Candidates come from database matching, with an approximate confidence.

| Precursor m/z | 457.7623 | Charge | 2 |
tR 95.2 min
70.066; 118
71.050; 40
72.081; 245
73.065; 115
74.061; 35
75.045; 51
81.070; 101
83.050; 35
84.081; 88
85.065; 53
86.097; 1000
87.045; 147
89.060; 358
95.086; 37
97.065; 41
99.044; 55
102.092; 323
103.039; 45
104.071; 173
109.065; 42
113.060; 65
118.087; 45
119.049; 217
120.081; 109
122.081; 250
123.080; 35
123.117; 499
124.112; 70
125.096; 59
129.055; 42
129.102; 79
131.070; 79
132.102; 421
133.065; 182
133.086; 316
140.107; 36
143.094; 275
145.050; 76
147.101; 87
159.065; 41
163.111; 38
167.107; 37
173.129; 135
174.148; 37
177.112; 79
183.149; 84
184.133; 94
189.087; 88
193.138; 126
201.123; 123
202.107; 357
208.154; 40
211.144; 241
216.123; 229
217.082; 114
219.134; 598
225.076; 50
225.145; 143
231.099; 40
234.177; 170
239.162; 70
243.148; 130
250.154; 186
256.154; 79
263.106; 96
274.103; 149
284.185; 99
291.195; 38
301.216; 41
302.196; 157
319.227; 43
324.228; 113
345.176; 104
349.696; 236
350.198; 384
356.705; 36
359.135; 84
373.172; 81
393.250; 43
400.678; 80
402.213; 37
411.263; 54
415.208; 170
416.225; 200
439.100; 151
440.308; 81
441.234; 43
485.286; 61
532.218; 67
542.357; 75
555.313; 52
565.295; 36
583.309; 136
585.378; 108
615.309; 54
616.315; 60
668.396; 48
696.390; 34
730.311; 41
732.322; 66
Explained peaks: 132.102 is y1 +L, 219.134 is y2 +S, 542.357 is y5 +PLI, 217.082 is b2 +SE, 274.103 is b3 +G, 373.172 is b4 +V, 583.309 is b6 +PL, 696.390 is b7 +I, 201.123 is y2-H2O, 565.295 is b6-H2O, 189.087 is a2, 345.176 is a4, 555.313 is a6, 668.396 is a7, 324.228 is internal PLI, 411.263 is internal PLIS, 70.066 is imm. P, 72.081 is imm. V, 86.097 is imm. L/I
ID: SEGVPLISL
Chance of being right: 0.99
Alternative assignments: -
Modified residues: none | Calculated mass: 913.5120 Da | Error: -2.2 ppm | Backbone bonds with an ion: 6 of 8 | Residues the ladder does not order: S1-E2, P5-L6

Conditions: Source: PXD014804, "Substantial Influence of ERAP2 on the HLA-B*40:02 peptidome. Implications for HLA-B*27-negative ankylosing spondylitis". The sample analysed here came from Homo sapiens. Recorded for this sample: strain: HMy2.C1R transfected with HLA-B*40:02; material: B lymphoblastoid cells; extract: HLA class I-bound peptides (W6/32 immunoaffinity, acid elution). Peptides analyzed as is, no protease digest. The instrument was Q Exactive, and the fragmentation method was HCD.